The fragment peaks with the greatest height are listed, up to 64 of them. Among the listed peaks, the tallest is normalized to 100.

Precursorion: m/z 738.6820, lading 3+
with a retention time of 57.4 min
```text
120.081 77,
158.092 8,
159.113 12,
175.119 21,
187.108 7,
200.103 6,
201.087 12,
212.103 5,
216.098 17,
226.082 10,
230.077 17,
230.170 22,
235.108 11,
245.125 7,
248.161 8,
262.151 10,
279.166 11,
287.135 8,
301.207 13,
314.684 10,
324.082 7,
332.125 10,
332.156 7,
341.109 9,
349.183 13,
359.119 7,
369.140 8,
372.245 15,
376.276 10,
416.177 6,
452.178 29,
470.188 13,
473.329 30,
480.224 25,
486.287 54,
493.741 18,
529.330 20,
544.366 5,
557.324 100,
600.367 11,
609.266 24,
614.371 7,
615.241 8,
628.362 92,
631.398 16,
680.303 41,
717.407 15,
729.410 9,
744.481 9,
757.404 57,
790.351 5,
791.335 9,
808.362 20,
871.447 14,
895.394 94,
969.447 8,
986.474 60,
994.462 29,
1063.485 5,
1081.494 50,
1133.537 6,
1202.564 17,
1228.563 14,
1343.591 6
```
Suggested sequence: [+229.1629]-AANAAENDFSVSQAEMSSR
Reliability: confident
Lower-ranked matches: none in contention
Chemical formula: C87[13C]4H145N26[15N]O35S
Calculated mass: 2213.0222 Da
Share of listed intensity explained: 83%
Cleavages seen: 18 of 18
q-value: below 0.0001
From protein: ATP-binding cassette sub-family F member 1 (ABCF1, Q8NE71)
Organism: Homo sapiens
Residues whose order the peaks leave open: none
Annotated peaks:
* 120.081 = F immonium
* 158.092 = y1-NH3
* 159.113 = int(SV-CO)
* 175.119 = y1
* 187.108 = int(SV)
* 200.103 = int(QA)
* 201.087 = int(AE)
* 216.098 = int(SQ)
* 230.077 = int(ND)
* 230.170 = cleaved tag
* 235.108 = int(FS)
* 245.125 = y2-NH3
* 262.151 = y2
* 287.135 = int(SQA)
* 301.207 = b1
* 332.125 = int(AEM)
* 332.156 = y3-NH3
* 341.109 = int(END-H2O)
* 349.183 = y3
* 359.119 = int(END)
* 372.245 = b2
* 416.177 = int(SQAE)
* 480.224 = y4
* 486.287 = b3
* 529.330 = a4
* 557.324 = b4
* 600.367 = a5
* 609.266 = y5
* 628.362 = b5
* 680.303 = y6
* 729.410 = a6
* 757.404 = b6
* 790.351 = y7-H2O
* 791.335 = y7-NH3
* 808.362 = y7
* 871.447 = b7
* 895.394 = y8
* 969.447 = b8-NH3
* 986.474 = b8
* 994.462 = y9
* 1063.485 = y10-H2O
* 1081.494 = y10
* 1133.537 = b9
* 1202.564 = b10-H2O
* 1228.563 = y11
* 1343.591 = y12

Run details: Source organism: Homo sapiens. Experimental condition: strain: HEK293; material: cell lysate; treatment: anti-myc co-immunoprecipitation (PMP22 bait); extract: anti-myc immunoprecipitate; method: TMT 6-plex, MudPIT LC-MS/MS. The protease used was trypsin. For these spectra the fragmentation method was HCD.